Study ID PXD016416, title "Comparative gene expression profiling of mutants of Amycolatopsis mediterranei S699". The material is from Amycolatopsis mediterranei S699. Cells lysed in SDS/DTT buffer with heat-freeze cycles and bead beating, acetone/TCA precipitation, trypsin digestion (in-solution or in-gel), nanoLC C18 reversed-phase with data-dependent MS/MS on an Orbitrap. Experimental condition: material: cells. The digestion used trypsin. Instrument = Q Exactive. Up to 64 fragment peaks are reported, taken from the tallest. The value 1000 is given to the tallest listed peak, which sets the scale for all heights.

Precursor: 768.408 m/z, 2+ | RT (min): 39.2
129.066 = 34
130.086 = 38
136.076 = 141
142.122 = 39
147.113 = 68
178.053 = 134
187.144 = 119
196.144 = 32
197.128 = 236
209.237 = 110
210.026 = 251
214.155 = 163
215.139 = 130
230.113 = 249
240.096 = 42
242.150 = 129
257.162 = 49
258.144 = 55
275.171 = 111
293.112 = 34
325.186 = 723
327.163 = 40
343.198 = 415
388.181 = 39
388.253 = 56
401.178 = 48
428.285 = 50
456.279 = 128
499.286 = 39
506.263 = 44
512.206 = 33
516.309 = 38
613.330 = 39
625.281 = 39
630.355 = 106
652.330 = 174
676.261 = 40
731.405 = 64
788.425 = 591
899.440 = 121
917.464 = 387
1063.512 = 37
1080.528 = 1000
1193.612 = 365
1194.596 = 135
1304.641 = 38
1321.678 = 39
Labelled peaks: y1-NH3+ = 130.086, immonium Y = 136.076, y1+ = 147.113, a2+ = 187.144, b2-H2O+ = 197.128, internal-QI-CO = 214.155, b2+ = 215.139, internal-TQ = 230.113, internal-QI = 242.150, y2-H2O+ = 257.162, y2-NH3+ = 258.144, y2+ = 275.171, internal-YE = 293.112, b3-H2O+ = 325.186, b3+ = 343.198, y3+ = 388.253, internal-GTNQ = 401.178, a4+ = 428.285, b4+ = 456.279, y4-NH3+ = 499.286, internal-TQIY = 506.263, y4+ = 516.309, y5-NH3+ = 613.330, y5+ = 630.355, y11-H2O++ = 652.330, y6+ = 731.405, y7+ = 788.425, y8+ = 917.464, y9-NH3+ = 1063.512, y9+ = 1080.528, y10+ = 1193.612, y11-NH3+ = 1304.641, y11+ = 1321.678
What it could be:
  ITQIYEGTNQIQK (confidence 99%)
Chemical formula: C67H110N18O23
Cleavages seen: 11 of 12
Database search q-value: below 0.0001
Observed mass: 1534.801 Da
Order taken from the database: I1-T2